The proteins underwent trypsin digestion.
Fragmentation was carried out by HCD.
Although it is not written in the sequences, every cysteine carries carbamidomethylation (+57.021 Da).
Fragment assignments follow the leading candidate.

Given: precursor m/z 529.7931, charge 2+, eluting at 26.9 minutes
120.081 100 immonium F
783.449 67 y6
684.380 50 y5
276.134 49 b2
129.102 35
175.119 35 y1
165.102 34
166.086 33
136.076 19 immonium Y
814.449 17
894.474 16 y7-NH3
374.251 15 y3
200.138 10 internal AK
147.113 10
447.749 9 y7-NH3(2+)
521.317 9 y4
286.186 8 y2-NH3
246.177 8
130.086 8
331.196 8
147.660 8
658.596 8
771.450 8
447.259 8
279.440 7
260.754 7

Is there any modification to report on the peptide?
Negative.

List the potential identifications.
- FQVYFAKR [confident, 99%]

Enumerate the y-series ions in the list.
y1, y3, y4, y5 and y6.

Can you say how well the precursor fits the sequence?
The error is +0.7 ppm relative to the theoretical m/z of 529.7927.

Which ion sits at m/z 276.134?
Identity of m/z 276.134: b2 - the first 2 residues (FQ), charge 1+.

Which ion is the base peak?
It is immonium F at m/z 120.081: the immonium ion of phenylalanine.